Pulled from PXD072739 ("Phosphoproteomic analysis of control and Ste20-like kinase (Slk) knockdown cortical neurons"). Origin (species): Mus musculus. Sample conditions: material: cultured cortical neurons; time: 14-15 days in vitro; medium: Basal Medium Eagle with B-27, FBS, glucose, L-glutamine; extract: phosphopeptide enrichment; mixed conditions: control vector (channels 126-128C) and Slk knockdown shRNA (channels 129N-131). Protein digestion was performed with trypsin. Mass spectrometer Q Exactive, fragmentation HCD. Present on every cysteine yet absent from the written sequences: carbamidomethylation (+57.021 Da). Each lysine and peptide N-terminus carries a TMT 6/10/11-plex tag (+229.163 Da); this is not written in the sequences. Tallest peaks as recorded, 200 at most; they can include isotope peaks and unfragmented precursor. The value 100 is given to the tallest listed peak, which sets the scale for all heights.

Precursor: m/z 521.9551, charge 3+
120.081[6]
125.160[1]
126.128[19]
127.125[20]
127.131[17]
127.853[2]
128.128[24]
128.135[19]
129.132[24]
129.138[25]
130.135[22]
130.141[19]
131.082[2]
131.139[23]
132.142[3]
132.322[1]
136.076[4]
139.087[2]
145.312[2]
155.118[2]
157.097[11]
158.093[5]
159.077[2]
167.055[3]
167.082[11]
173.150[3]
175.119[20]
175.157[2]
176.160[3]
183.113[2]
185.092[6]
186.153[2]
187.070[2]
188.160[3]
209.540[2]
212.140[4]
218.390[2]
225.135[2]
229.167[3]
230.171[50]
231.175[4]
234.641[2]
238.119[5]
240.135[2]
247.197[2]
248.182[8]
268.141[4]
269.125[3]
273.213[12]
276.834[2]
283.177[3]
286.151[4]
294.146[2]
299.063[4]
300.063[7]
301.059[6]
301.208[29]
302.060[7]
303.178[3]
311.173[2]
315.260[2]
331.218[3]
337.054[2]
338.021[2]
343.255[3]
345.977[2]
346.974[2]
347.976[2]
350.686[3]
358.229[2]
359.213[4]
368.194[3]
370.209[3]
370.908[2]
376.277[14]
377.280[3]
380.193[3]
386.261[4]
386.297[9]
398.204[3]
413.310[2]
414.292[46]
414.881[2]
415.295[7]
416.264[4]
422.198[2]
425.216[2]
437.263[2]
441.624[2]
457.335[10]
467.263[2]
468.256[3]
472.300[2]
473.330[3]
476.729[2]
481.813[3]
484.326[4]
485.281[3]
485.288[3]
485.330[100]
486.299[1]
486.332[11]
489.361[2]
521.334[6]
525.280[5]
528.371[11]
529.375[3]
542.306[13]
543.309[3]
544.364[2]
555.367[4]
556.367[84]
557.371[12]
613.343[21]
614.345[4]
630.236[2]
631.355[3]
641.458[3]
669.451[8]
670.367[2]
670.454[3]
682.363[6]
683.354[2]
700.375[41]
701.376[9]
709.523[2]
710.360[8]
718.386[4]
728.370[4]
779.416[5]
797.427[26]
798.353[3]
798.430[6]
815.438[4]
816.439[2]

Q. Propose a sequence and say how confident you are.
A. ALAALPSAGS[+79.9663]LQR 0.98

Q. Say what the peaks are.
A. y1+ (175.119), y2+ (303.178), y3+ (416.264), y7+ (798.353), b1+ (301.208), b2+ (414.292), b3+ (485.330), b4+ (556.367), b5+ (669.451), y1-NH3+ (158.093), y2-NH3+ (286.151), y4-H3PO4+ (485.281), y5-H3PO4+ (542.306), y6-H3PO4+ (613.343), y7-H3PO4+ (700.375), y8-H3PO4+ (797.427), a1+ (273.213), a2+ (386.297), a3+ (457.335), a4+ (528.371), a5+ (641.458), internal-SA-CO (131.082), internal-PS-CO (157.097), internal-SA (159.077), internal-PS-H2O (167.082), internal-PS (185.092), tag ion (230.171), reporter ion (126.128), reporter ion (127.125), reporter ion (127.131), reporter ion (128.128), reporter ion (128.135), reporter ion (129.132), reporter ion (129.138), reporter ion (130.135), reporter ion (130.141), reporter ion (131.139), reporter ion iso1 (132.142), tag ion iso1 (231.175), b2+ iso1 (415.295), b3+ iso1 (486.332), a4+ iso1 (529.375), y5-H3PO4+ iso1 (543.309), b4+ iso1 (557.371), y6-H3PO4+ iso1 (614.345), b5+ iso1 (670.454), y7-H3PO4+ iso1 (701.376), y8-H3PO4+ iso1 (798.430)

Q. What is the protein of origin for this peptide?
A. Protein scribble homolog (Scrib, Q80U72), residues 1256 to 1268.

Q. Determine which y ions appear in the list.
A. y1, y2, y3 and y7.

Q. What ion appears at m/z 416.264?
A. The signal at m/z 416.264 is annotated y3+: the last 3 residues (LQR), charge 1+.